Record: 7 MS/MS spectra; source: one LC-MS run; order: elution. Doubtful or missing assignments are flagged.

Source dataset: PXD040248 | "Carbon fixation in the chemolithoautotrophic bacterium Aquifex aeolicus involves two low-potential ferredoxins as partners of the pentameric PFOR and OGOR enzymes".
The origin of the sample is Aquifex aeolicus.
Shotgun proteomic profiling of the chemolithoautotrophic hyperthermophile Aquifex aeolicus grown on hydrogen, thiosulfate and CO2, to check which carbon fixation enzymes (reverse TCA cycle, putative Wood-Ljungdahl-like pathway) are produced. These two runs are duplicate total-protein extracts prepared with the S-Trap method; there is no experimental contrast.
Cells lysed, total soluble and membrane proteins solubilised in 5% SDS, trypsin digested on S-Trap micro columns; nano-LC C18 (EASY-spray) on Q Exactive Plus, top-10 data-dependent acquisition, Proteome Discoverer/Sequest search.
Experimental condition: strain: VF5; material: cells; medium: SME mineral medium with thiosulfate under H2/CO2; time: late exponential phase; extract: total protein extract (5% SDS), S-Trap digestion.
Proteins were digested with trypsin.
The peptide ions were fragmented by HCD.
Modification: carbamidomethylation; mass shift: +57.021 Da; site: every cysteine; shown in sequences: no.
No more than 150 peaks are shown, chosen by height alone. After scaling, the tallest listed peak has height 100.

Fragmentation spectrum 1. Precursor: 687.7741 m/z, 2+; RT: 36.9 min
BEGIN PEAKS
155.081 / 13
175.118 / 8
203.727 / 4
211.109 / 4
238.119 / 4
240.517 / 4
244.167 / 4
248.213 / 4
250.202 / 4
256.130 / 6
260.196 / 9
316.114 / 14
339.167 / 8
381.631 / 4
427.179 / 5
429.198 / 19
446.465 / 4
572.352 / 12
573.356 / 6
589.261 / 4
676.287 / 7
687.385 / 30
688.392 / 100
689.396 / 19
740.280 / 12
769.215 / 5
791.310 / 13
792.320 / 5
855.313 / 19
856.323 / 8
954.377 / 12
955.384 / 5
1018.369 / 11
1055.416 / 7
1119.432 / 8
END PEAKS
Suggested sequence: GPTTYN(deam)SCGNM(ox)R, probability 99%
Fragment ions: 855.31 -> y7, 155.08 -> b2, 791.31 -> y7-CH4SO, 954.38 -> y8-CH4SO, 740.28 -> y6, 1018.37 -> y8, 339.17 -> b4-H2O, 1119.43 -> y9, 856.32 -> y7 isotope, 175.12 -> y1, 1055.42 -> y9-CH4SO, 256.13 -> b3, 792.32 -> y7-CH4SO isotope, 955.38 -> y8-CH4SO isotope, 238.12 -> b3-H2O

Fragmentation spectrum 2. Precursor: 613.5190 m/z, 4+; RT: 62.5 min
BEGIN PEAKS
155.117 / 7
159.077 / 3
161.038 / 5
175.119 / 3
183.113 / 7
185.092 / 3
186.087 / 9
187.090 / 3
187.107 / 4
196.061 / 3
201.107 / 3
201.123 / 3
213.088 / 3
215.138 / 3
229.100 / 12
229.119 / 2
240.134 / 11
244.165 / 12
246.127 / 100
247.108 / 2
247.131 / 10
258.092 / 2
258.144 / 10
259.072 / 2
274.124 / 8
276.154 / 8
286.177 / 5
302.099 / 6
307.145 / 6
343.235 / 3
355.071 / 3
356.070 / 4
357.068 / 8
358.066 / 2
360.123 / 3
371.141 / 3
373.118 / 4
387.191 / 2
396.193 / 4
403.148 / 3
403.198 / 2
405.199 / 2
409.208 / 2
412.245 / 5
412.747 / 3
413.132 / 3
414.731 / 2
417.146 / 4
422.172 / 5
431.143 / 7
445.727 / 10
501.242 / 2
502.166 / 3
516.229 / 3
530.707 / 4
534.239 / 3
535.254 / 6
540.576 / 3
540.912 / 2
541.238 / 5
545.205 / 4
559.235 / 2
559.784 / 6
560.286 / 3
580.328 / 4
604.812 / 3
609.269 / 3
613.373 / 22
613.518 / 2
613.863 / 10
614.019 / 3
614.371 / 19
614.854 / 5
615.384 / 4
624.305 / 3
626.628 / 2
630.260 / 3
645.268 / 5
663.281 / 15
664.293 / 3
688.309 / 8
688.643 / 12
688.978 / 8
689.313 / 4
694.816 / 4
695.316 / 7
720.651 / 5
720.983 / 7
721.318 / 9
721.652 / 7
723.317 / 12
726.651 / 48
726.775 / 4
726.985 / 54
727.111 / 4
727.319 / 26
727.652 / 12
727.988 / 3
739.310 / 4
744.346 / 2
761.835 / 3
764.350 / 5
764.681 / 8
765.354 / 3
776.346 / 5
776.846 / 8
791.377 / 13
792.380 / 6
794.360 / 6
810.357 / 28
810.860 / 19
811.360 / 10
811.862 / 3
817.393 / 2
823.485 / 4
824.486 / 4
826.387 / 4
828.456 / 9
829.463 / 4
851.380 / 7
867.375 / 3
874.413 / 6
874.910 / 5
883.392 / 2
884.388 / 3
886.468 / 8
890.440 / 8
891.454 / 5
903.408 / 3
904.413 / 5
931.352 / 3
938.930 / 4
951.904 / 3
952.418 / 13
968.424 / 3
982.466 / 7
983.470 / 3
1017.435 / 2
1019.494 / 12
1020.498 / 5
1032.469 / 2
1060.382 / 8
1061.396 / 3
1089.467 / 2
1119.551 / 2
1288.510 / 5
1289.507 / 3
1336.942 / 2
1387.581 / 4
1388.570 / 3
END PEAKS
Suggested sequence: CLN(deam)GEEKPCDEVEVKEEEEK, probability 90%
Fragment ions: 246.13 -> a2, 726.99 -> y18 3+ isotope, 726.65 -> y18 3+, 810.36 -> y13 2+, 727.32 -> y18 3+ 2nd isotope, 810.86 -> y13 2+ isotope, 663.28 -> y5, 791.38 -> y6, 727.65 -> y18 3+ 3rd isotope, 1019.49 -> y8, 688.64 -> y17 3+ isotope, 247.13 -> a2 isotope, 258.14 -> y2-H2O, 811.36 -> y13 2+ 2nd isotope, 445.73 -> y7 2+, 890.44 -> y7, 276.15 -> y2, 688.98 -> y17 3+ 2nd isotope, 274.12 -> b2, 764.68 -> y19 3+ isotope, 688.31 -> y17 3+, 431.14 -> N(deam)GEE internal, 792.38 -> y6 isotope, 302.10 -> N(deam)GE internal, 874.41 -> y14 2+, 559.78 -> y9 2+, 1020.50 -> y8 isotope, 645.27 -> y5-H2O, 764.35 -> y19 3+, 874.91 -> y14 2+ isotope, 396.19 -> y6 2+, 373.12 -> PCD internal, 689.31 -> y17 3+ 3rd isotope, 938.93 -> y15 2+, 761.84 -> y12 2+, 201.12 -> LN(deam)-CO internal, 609.27 -> prec-NH3 4+, 540.58 -> y13 3+, 516.23 -> y4-H2O, 811.86 -> y13 2+ 3rd isotope, 560.29 -> y9 2+ isotope, 534.24 -> y4, 371.14 -> b3-H2O, 624.31 -> y10 2+, 501.24 -> y8-H2O 2+, 1089.47 -> y18 2+, 258.09 -> PC internal, 387.19 -> y3-H2O, 540.91 -> y13 3+ isotope, 229.12 -> LN(deam) internal, 405.20 -> y3, 613.52 -> prec 4+

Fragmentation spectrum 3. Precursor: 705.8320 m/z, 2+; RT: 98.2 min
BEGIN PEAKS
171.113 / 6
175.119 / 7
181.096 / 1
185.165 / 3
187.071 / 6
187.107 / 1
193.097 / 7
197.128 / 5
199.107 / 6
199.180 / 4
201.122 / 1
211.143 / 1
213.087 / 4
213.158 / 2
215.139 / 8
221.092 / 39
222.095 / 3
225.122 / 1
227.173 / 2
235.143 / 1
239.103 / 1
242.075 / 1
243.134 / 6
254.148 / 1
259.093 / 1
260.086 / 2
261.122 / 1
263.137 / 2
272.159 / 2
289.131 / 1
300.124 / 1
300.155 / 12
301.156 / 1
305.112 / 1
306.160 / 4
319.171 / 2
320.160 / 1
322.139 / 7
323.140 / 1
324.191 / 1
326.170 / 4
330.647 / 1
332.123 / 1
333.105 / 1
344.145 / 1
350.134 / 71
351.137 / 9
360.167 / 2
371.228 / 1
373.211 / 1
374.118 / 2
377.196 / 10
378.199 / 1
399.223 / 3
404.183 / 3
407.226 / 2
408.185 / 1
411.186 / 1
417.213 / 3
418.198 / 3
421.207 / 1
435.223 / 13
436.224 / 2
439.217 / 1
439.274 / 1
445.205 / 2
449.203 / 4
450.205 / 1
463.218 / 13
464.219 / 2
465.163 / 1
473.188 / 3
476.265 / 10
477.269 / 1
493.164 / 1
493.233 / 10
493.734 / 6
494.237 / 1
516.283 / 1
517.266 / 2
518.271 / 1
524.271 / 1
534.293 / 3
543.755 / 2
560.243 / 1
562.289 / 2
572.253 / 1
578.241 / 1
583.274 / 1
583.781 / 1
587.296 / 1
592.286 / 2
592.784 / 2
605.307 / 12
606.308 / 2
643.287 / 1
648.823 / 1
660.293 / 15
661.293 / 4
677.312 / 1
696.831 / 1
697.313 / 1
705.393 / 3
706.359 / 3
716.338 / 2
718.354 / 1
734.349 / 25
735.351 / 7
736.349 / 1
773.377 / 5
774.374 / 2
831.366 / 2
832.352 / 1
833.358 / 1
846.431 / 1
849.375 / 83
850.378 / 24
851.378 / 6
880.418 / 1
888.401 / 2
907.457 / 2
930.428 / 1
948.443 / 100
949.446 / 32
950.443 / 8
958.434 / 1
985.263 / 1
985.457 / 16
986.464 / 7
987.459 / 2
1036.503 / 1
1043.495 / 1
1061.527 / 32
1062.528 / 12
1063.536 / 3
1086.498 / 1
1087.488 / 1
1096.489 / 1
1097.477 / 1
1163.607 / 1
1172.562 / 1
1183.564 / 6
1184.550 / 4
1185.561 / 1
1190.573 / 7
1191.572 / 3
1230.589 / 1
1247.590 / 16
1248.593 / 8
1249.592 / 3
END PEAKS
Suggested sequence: YGEIVDEEVAMR, probability 99%
Fragment ions: 948.44 -> y8, 849.38 -> y7, 350.13 -> b3, 221.09 -> b2, 949.45 -> y8 isotope, 1061.53 -> y9, 734.35 -> y6, 850.38 -> y7 isotope, 1247.59 -> y11, 435.22 -> a4, 463.22 -> b4, 1062.53 -> y9 isotope, 605.31 -> y5, 300.16 -> GEI internal, 377.20 -> y3, 476.27 -> y4, 351.14 -> b3 isotope, 950.44 -> y8 2nd isotope, 215.14 -> EI-CO internal, 1248.59 -> y11 isotope, 1190.57 -> y10, 193.10 -> a2, 322.14 -> a3, 735.35 -> y6 isotope, 175.12 -> y1, 187.07 -> GE internal, 851.38 -> y7 2nd isotope, 243.13 -> EI internal, 171.11 -> VA internal, 306.16 -> y2, 473.19 -> VDEE internal, 399.22 -> GEIV internal, 534.29 -> a5, 1191.57 -> y10 isotope, 1249.59 -> y11 2nd isotope, 222.10 -> b2 isotope, 1063.54 -> y9 2nd isotope, 185.17 -> IV-CO internal, 464.22 -> b4 isotope, 213.16 -> IV internal, 606.31 -> y5 isotope, 716.34 -> y6-H2O, 436.22 -> a4 isotope, 374.12 -> DEE internal, 831.37 -> y7-H2O, 360.17 -> y3-NH3, 562.29 -> b5, 445.21 -> b4-H2O, 832.35 -> y7-NH3, 477.27 -> y4 isotope, 1172.56 -> y10-H2O, 378.20 -> y3 isotope, 736.35 -> y6 2nd isotope, 289.13 -> y2-NH3, 930.43 -> y8-H2O, 225.12 -> EI-H2O internal, 587.30 -> y5-H2O, 696.83 -> prec-H2O 2+, 344.15 -> VDE internal, 259.09 -> EE internal, 323.14 -> a3 isotope, 301.16 -> GEI internal isotope, 833.36 -> y7-NH3 isotope, 697.31 -> prec-NH3 2+, 677.31 -> b6, 332.12 -> b3-H2O, 1087.49 -> b10-H2O

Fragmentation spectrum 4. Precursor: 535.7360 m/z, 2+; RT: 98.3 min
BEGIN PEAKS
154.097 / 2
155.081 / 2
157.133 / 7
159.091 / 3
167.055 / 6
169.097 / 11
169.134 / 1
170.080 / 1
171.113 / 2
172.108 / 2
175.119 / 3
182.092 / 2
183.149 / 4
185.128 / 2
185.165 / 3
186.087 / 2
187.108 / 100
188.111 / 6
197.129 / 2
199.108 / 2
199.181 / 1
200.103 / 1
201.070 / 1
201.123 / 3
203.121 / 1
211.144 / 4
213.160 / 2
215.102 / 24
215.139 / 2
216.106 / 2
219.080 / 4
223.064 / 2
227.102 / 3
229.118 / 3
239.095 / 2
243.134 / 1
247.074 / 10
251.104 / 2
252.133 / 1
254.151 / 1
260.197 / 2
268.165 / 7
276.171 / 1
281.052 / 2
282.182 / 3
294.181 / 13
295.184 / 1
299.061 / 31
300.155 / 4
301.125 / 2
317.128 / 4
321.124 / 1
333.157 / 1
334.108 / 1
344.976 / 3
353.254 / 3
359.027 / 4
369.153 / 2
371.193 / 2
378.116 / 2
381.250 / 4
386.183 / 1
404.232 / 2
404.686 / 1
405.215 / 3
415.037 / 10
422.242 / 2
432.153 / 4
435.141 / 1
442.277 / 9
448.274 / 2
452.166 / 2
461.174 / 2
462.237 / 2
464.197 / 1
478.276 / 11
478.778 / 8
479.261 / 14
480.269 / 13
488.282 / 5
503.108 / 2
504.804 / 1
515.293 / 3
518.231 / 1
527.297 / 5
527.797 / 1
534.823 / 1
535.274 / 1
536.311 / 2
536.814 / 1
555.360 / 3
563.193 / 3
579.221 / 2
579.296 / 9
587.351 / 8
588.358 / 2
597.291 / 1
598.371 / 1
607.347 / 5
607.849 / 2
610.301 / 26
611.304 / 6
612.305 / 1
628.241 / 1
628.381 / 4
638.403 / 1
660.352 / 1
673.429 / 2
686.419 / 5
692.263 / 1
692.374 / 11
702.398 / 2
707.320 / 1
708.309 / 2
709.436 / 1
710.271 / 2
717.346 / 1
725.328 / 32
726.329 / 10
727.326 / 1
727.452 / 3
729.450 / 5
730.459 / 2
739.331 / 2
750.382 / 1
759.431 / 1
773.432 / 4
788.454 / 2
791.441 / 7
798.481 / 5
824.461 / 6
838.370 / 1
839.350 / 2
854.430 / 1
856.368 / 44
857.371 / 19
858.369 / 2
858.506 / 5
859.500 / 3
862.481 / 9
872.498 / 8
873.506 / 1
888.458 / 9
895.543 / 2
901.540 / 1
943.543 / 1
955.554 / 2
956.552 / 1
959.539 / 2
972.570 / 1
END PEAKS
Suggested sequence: DVMDMGQFK, probability 99%
Fragment ions: 187.11 -> a2, 856.37 -> y7, 725.33 -> y6, 610.30 -> y5, 215.10 -> b2, 857.37 -> y7 isotope, 479.26 -> y4, 294.18 -> y2, 726.33 -> y6 isotope, 247.07 -> MD internal, 188.11 -> a2 isotope, 611.30 -> y5 isotope, 317.13 -> MGQ internal, 219.08 -> MD-CO internal, 432.15 -> DMGQ internal, 405.22 -> y3-NH3, 216.11 -> b2 isotope, 839.35 -> y7-NH3, 461.17 -> b4, 186.09 -> GQ internal, 858.37 -> y7 2nd isotope, 422.24 -> y3, 404.23 -> y3-H2O, 378.12 -> MDM internal, 462.24 -> y4-NH3, 295.18 -> y2 isotope, 276.17 -> y2-H2O, 464.20 -> MGQF internal, 727.33 -> y6 2nd isotope, 707.32 -> y6-H2O, 333.16 -> GQF internal, 612.31 -> y5 2nd isotope

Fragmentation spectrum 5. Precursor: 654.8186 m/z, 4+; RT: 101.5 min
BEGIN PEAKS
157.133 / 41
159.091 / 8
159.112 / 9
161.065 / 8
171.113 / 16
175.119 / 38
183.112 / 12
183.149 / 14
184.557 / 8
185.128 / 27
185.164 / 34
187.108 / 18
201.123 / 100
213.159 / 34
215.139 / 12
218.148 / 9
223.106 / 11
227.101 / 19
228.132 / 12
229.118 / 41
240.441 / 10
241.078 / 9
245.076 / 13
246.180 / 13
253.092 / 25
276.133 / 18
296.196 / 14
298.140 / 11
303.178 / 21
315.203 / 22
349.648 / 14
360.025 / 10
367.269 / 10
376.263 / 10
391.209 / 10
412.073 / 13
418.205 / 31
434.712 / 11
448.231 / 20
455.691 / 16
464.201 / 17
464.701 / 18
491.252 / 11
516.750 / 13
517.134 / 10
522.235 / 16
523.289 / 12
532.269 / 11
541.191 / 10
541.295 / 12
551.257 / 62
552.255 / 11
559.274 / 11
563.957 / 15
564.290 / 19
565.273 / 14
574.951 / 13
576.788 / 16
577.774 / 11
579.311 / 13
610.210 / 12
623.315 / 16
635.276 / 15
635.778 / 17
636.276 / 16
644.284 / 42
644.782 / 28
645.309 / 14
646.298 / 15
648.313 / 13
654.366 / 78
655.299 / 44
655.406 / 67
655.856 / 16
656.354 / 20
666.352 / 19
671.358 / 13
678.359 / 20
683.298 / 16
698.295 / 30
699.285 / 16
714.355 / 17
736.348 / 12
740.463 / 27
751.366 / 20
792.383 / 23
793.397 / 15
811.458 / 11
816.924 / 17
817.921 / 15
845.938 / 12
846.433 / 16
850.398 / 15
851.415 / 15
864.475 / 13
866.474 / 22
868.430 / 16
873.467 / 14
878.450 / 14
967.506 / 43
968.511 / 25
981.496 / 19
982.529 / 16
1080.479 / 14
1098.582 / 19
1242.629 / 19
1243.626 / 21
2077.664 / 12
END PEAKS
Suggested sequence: HDVQAM(ox)VEGPGHVPLHQVEFNMK isolated at M+1, probability 60% / something else, probability 40%
Fragment ions: 551.26 -> b5, 698.30 -> b6, 253.09 -> b2, 792.38 -> b15 2+, 1243.63 -> y10 isotope, 1242.63 -> y10, 564.29 -> y9-H2O 2+, 276.13 -> b5 2+, 816.92 -> y14 2+, 522.24 -> y4-NH3, 563.96 -> y15 3+, 1080.48 -> b10, 349.65 -> b6 2+, 671.36 -> y11 2+, 516.75 -> y8 2+

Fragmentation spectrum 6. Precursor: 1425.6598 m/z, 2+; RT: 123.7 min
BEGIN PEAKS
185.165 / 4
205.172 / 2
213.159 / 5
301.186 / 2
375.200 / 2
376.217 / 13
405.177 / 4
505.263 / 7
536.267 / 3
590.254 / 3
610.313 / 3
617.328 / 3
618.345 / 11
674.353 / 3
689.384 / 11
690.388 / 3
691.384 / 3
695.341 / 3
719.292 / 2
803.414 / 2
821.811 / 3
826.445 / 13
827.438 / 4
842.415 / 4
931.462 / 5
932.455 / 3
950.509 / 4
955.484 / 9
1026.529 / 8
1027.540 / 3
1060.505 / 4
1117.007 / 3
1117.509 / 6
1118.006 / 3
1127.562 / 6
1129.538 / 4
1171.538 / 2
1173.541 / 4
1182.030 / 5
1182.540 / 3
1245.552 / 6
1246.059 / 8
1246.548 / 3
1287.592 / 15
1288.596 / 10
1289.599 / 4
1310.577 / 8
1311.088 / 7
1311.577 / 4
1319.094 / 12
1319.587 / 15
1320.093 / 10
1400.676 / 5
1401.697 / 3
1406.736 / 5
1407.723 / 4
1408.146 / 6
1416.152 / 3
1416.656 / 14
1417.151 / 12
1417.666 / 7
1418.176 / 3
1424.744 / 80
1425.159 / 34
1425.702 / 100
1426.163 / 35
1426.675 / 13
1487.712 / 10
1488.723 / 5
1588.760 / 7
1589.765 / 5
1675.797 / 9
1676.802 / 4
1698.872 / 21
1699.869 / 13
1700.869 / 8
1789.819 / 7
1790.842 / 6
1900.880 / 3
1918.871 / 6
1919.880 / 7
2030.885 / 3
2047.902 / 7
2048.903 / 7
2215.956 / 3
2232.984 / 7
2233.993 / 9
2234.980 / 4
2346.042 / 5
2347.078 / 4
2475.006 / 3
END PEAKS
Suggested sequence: LVFGAEGQEENSTSICTAEHALETQK isolated at M+1, probability 90%
Fragment ions: 1425.16 -> prec 2+, 1319.59 -> y24 2+ isotope, 1287.59 -> y11, 1416.66 -> prec-NH3 2+, 376.22 -> y3, 826.45 -> y7, 1417.15 -> prec-NH3 2+ isotope, 1319.09 -> y24 2+, 618.35 -> y5, 689.38 -> y6, 1487.71 -> y13, 1320.09 -> y24 2+ 2nd isotope, 1288.60 -> y11 isotope, 1675.80 -> y15, 2233.99 -> y20 isotope, 955.48 -> y8, 1310.58 -> y24-NH3 2+, 1026.53 -> y9, 1246.06 -> y23 2+ isotope, 1311.09 -> y24-NH3 2+ isotope, 2047.90 -> y18, 1919.88 -> y17 isotope, 2232.98 -> y20, 1588.76 -> y14, 505.26 -> y4, 1789.82 -> y16, 2048.90 -> y18 isotope, 1918.87 -> y17, 1245.55 -> y23 2+, 1127.56 -> y10, 1117.51 -> y20 2+ isotope, 1488.72 -> y13 isotope, 1589.77 -> y14 isotope, 213.16 -> b2, 1400.68 -> y12, 931.46 -> b9, 1676.80 -> y15 isotope, 1060.51 -> b10, 1289.60 -> y11 2nd isotope, 185.17 -> a2, 2234.98 -> y20 2nd isotope, 405.18 -> FGAE internal, 2030.89 -> y18-NH3, 1416.15 -> prec-H2O 2+, 1117.01 -> y20 2+, 690.39 -> y6 isotope, 617.33 -> b6, 1900.88 -> y17-H2O, 2215.96 -> y20-NH3, 674.35 -> b7, 1027.54 -> y9 isotope, 1118.01 -> y20 2+ 2nd isotope, 375.20 -> VFGA internal

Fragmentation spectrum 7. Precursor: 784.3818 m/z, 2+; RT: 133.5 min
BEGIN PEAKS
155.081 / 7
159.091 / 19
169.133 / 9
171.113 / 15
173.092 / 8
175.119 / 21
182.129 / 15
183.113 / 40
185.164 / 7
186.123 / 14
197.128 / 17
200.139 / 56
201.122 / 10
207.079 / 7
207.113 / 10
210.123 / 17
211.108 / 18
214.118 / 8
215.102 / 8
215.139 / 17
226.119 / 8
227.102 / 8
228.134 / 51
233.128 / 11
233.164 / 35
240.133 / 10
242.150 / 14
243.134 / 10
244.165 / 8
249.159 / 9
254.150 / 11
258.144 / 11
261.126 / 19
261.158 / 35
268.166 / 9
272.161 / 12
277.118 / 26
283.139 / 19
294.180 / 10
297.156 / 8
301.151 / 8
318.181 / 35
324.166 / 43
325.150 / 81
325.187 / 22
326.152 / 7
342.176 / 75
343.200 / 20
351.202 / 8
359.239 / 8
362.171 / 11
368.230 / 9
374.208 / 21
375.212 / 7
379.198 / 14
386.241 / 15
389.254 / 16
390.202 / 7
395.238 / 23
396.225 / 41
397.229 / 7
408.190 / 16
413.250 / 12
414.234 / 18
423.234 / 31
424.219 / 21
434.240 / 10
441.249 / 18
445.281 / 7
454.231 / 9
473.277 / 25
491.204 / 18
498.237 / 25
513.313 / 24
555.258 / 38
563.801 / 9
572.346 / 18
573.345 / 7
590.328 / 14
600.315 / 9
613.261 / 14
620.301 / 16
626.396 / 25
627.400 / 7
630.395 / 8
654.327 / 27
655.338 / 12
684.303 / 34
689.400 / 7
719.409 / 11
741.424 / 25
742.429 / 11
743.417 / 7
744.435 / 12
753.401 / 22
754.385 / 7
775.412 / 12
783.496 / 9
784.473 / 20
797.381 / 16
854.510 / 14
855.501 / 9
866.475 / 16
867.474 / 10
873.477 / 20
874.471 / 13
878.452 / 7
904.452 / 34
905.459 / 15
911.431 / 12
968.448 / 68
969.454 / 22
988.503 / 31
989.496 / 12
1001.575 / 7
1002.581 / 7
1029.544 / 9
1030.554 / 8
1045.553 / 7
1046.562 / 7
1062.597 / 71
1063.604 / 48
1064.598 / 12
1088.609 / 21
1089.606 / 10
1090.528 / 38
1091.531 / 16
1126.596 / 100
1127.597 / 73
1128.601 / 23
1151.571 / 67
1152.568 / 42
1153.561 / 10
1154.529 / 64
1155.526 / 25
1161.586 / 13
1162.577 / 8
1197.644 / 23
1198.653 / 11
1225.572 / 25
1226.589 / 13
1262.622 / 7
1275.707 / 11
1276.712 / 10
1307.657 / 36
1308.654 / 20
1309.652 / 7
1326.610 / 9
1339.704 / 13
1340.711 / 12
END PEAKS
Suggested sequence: AGLTAWGNIADGM(ox)FK, probability 99%
Fragment ions: 968.45 -> y9, 1154.53 -> y10, 396.23 -> b5-H2O, 1090.53 -> y10-CH4SO, 684.30 -> y6, 904.45 -> y9-CH4SO, 1225.57 -> y11, 1155.53 -> y10 isotope, 498.24 -> y4, 325.19 -> b4-H2O, 969.45 -> y9 isotope, 343.20 -> b4, 159.09 -> imm(W), 414.23 -> b5, 797.38 -> y7, 620.30 -> y6-CH4SO, 1091.53 -> y10-CH4SO isotope, 905.46 -> y9-CH4SO isotope, 386.24 -> a5, 242.15 -> b3, 613.26 -> y5, 911.43 -> y8, 294.18 -> y2, 434.24 -> y4-CH4SO, 600.32 -> b6, 1326.61 -> y12, 397.23 -> b5-H2O isotope, 1262.62 -> y12-CH4SO